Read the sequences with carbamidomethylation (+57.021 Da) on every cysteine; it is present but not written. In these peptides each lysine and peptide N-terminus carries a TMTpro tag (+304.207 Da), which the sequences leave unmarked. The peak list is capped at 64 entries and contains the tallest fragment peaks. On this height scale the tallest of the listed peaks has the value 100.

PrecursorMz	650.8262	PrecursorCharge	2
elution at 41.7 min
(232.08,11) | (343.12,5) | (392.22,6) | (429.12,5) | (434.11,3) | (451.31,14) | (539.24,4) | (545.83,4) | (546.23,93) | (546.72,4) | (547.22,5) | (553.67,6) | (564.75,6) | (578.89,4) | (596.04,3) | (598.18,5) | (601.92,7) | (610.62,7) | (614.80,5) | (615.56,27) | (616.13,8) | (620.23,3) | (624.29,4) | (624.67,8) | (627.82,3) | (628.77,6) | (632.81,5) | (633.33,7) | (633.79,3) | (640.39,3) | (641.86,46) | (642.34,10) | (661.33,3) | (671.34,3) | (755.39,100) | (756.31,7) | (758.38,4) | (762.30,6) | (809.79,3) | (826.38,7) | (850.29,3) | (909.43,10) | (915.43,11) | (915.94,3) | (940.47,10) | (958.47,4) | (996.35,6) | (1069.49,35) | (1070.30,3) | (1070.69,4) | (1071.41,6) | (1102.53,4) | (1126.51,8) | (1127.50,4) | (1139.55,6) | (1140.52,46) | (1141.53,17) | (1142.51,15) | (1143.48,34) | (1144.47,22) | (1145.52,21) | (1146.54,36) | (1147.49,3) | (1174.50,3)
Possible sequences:
* SFTDANEGR - very high
Modified residues: only the fixed ones
Elemental formula: C48[13C]7H86N14[15N]2O20
Calculated monoisotopic mass: 1299.6380 Da
Precursor error: -0.1 ppm
Intensity explained: 46%
Backbone bonds with an ion: 8 of 8
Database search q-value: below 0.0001
Order not shown by the fragments: none
Assignments:
232.08,y2
343.12,y3-H2O
392.22,b1
539.24,b2
546.23,y5
640.39,b3
641.86,precursor-H2O++
661.33,y6
755.39,b4
756.31,b4 iso1
762.30,y7
826.38,b5
909.43,y8
940.47,b6
1069.49,b7
1070.30,b7 iso1
1126.51,b8
1127.50,b8 iso1

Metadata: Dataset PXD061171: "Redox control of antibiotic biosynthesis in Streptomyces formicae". The sample was obtained from Streptomyces formicae. Recorded for this sample: material: whole-cell biomass; medium: SFM agar; time: 5 days growth. Digestion protease: trypsin. The peptide ions were fragmented by CID; the mass spectrometer was Orbitrap Eclipse. Fragments were measured at unit resolution, so match them within 0.5 m/z.